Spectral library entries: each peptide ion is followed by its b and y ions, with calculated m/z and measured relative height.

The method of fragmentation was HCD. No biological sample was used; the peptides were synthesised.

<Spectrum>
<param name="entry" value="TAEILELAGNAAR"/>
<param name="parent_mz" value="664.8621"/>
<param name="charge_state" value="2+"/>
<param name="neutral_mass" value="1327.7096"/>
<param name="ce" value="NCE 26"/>
<masses>302.135 488.258 801.421 559.295 914.505 672.379 415.219 173.092 657.345 528.303 1027.589 431.236 770.429 1156.632 246.156 841.467 175.119 317.193 578.820 457.756 514.298 898.488 1083.568</masses>
<heights>100 100 91 90 87 68 59 37 27 24 23 12 12 10 9 9 7 7 6 3 2 2 2</heights>
<ann>"b3" "y5" "y8" "y6" "y9" "y7" "b4" "b2" "b6" "b5" "y10" "y4" "b7" "y11" "y2" "b8" "y1" "y3" "y11^2" "y9^2" "y10^2" "b9" "b11"</ann>
</Spectrum>

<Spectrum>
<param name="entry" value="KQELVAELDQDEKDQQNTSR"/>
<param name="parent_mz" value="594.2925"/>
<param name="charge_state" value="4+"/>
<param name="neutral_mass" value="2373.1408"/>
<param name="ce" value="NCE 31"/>
<masses>732.321 798.436 598.356 610.779 669.393 788.864 477.242 674.808 499.287 848.386 553.265 605.300 363.199 488.744 175.119 262.151 888.903 976.481 911.520 853.385 386.203 1026.547 257.161 1105.523 1220.550 335.200 399.721 450.208 526.245 821.402</masses>
<heights>100 81 59 52 49 40 35 34 33 32 29 19 17 16 14 11 10 10 9 8 6 6 5 5 5 3 3 3 3 2</heights>
<ann>"y12^2" "b7" "b5" "y10^2" "b6" "y13^2" "y4" "y11^2" "b4" "y7" "y9^2" "y5" "y3" "y8^2" "y1" "y2" "y15^2" "y8" "b8" "y14^2" "b3" "b9" "b2" "y9" "y10" "b6^2" "b7^2" "y11^3" "y13^3" "b14^2"</ann>
</Spectrum>

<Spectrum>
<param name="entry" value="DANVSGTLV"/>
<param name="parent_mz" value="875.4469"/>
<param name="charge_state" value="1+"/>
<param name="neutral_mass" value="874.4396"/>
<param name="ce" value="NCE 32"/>
<masses>301.114 400.183 187.071 487.215 645.284 231.170 544.236 476.271 758.368 332.218 575.340</masses>
<heights>100 46 19 16 16 9 5 4 4 2 1</heights>
<ann>"b3" "b4" "b2" "b5" "b7" "y2" "b6" "y5" "b8" "y3" "y6"</ann>
</Spectrum>

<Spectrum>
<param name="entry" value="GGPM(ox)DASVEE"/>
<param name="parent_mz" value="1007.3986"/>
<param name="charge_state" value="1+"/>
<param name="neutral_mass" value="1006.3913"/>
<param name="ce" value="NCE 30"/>
<masses>359.138 474.165 545.202 893.356 212.103 632.234 463.203 731.303</masses>
<heights>100 93 86 54 53 46 44 35</heights>
<ann>"b4" "b5" "b6" "y8" "b3" "b7" "y4" "b8"</ann>
</Spectrum>

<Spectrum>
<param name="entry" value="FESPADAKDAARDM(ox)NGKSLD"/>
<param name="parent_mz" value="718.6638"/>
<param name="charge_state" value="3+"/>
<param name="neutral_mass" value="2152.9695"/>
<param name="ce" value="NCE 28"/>
<masses>718.844 939.437 895.921 277.118 364.150 754.362 811.876 847.394 597.283 910.915 654.796 961.426 1003.958</masses>
<heights>100 37 33 30 15 9 7 7 4 4 2 2 2</heights>
<ann>"y13^2" "y18^2" "y17^2" "b2" "b3" "y14^2" "y15^2" "y16^2" "y11^2" "b17^2" "y12^2" "b9" "y19^2"</ann>
</Spectrum>

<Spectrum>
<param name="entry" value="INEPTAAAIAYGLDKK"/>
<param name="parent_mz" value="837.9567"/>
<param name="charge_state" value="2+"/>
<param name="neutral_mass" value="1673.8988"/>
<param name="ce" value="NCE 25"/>
<masses>659.872 1318.737 228.134 357.177 724.393 1049.599 978.562 794.441 781.415 907.525 723.404 275.208 560.340 1120.636 697.352 1221.684 626.314 768.389 1447.779 881.473 147.113 390.235 525.303 952.510 1115.573 503.319 555.277 560.822 611.346 1400.706</masses>
<heights>100 63 38 37 37 28 25 24 20 15 13 12 12 10 8 8 7 7 7 6 4 4 3 3 3 2 2 2 2 2</heights>
<ann>"y13^2" "y13" "b2" "b3" "y14^2" "y10" "y9" "y7" "y15^2" "y8" "y6" "y2" "y5" "y11" "b7" "y12" "b6" "b8" "y14" "b9" "y1" "y3" "y10^2" "b10" "b11" "y4" "b5" "y11^2" "y12^2" "b14"</ann>
</Spectrum>